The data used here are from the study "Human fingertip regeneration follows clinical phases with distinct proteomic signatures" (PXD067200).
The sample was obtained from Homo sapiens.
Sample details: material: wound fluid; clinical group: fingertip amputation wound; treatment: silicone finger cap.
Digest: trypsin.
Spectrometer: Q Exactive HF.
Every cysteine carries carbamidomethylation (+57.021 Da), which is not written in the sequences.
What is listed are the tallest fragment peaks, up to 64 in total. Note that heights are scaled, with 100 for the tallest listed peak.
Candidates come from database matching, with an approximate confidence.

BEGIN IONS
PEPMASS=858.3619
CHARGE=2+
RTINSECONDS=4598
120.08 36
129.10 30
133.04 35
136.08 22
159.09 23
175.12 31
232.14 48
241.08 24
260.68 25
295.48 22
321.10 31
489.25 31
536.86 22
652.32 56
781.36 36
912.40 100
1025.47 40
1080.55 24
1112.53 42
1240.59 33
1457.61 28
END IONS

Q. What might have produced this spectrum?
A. EEGCQSLMEYAWGR
Reliability: firm, 99%
Runners-up: none in contention

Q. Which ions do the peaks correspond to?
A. {"y1": 175.12, "y2": 232.14, "y4": 489.25, "y5": 652.32, "y6": 781.36, "y7": 912.40, "y8": 1025.47, "y9": 1112.53, "y10": 1240.59, "y12": 1457.61, "b2-H2O": 241.08, "immonium C(cam)": 133.04, "immonium Y": 136.08, "immonium W": 159.09}

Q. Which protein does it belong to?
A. p53 apoptosis effector related to PMP-22 (PERP, Q96FX8), residues 62 to 75.

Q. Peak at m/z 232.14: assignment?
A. m/z 232.14 corresponds to y2, i.e. the last 2 residues (GR), charge 1+.

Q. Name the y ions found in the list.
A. y1, y2, y4, y5, y6, y7, y8, y9, y10 and y12.